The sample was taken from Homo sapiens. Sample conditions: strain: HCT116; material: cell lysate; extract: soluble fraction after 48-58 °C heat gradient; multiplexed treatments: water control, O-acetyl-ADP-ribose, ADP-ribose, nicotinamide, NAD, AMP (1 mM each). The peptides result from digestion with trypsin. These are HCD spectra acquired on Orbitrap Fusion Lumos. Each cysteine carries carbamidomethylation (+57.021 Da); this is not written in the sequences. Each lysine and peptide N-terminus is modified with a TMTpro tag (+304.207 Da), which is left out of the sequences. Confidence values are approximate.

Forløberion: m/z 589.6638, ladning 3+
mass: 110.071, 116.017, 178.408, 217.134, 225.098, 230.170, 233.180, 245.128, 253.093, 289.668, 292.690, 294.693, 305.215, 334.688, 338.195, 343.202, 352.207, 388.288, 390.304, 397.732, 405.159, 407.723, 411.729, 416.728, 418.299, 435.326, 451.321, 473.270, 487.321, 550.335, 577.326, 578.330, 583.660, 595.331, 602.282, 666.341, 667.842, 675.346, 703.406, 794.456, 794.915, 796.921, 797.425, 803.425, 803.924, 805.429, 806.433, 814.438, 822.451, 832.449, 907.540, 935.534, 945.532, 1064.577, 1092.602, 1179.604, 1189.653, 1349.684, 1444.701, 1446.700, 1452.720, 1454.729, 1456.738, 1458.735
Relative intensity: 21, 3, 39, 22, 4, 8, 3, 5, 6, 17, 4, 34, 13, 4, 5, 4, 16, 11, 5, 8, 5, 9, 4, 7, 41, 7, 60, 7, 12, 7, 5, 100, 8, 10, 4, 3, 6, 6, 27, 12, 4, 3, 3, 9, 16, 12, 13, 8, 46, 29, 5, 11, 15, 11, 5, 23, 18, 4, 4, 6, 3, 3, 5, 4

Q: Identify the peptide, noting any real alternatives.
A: LCPFLEDHK - 0.99

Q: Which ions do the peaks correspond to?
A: imm H at 110.071, int. PF-28 at 217.134, int. DH-28 at 225.098, int. PF at 245.128, int. DH at 253.093, y2(2+) at 294.693, cleaved tag at 305.215, y3-18(2+) at 343.202, y3(2+) at 352.207, a1 at 390.304, int. CPF at 405.159, y4-18(2+) at 407.723, y4(2+) at 416.728, b1 at 418.299, y1 at 451.321, y5(2+) at 473.270, a2 at 550.335, b2 at 578.330, p-18(3+) at 583.660, y7(2+) at 595.331, int. PFLED at 602.282, y8-18(2+) at 666.341, y8(2+) at 675.346, y3 at 703.406, a4 at 794.456, y4-18 at 814.438, b4 at 822.451, y4 at 832.449, a5 at 907.540, b5 at 935.534, y5 at 945.532, b6 at 1064.577, y6 at 1092.602, b7 at 1179.604, y7 at 1189.653, y8 at 1349.684